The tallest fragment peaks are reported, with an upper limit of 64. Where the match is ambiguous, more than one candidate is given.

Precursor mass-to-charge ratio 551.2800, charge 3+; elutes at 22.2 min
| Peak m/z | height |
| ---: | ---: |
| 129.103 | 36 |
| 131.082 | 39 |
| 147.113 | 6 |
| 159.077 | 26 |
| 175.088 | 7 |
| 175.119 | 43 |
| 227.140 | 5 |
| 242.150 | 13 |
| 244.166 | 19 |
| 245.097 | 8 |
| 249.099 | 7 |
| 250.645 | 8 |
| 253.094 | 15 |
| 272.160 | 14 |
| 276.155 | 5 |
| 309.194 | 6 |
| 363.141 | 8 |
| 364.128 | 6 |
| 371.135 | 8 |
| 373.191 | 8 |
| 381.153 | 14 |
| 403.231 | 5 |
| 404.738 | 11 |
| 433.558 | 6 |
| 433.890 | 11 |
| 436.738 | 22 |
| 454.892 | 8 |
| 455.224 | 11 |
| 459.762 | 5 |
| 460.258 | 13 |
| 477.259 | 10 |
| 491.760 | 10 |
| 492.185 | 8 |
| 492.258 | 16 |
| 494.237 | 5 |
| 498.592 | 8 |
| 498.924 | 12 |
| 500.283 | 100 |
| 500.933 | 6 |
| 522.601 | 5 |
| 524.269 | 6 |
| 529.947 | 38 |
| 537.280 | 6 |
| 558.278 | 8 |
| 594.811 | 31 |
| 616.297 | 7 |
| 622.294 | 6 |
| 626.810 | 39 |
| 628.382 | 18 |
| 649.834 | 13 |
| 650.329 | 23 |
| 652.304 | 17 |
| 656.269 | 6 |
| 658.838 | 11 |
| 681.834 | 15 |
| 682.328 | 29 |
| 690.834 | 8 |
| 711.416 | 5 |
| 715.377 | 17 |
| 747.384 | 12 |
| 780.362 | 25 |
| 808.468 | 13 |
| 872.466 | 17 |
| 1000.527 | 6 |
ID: SAIQHDQPM(ox)KPLDR
Estimated confidence: 98%
Modified residues: oxidation on M9 | Monoisotopic mass: 1650.8148 Da | Mass error: +2.0 ppm | Intensity explained: 72% | Observed mass: 1650.818 Da | Peptide ends: one end was not made by the enzyme | Residues whose order the peaks leave open: S1-A2, P8-M9, L12-D13
Peak identities: a2 = 131.082, b2 = 159.077, y1 = 175.119, internal-IQ = 242.150, a3 = 244.166, internal-PM(ox) = 245.097, y4 2+ = 250.645, internal-HD = 253.094, b3 = 272.160, internal-PM(ox)K = 373.191, internal-QHD = 381.153, y3 = 403.231, y7-CH4SO 2+ = 404.738, y7 2+ = 436.738, y8-H2O 2+ = 491.760, y8-NH3 2+ = 492.258, internal-IQHD = 494.237, y12 3+ = 498.592, y12 3+ M+1 = 498.924, y4 = 500.283, precursor-CH4SO 3+ = 529.947, b5 = 537.280, y9 2+ = 558.278, y10-CH4SO 2+ = 594.811, b11-H2O 2+ = 616.297, y10 2+ = 626.810, y5 = 628.382, b6 = 652.304, y11-CH4SO 2+ = 658.838, y11-NH3 2+ = 682.328, y11 2+ = 690.834, y6-CH4SO = 711.416, y12 2+ = 747.384, b7 = 780.362, y7-CH4SO = 808.468, y7 = 872.466, y8 = 1000.527

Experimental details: Organism: Bos taurus. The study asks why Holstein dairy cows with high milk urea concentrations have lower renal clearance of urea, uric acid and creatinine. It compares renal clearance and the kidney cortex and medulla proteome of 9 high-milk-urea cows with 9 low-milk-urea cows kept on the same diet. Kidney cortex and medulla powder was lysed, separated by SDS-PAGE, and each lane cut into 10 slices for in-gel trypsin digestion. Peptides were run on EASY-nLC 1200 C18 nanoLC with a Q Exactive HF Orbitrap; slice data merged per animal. Sample conditions: strain: German Holstein; material: kidney cortex and medulla; medium: total mixed ration, 15% crude protein. The digesting enzyme was trypsin. Instrument: Q Exactive HF.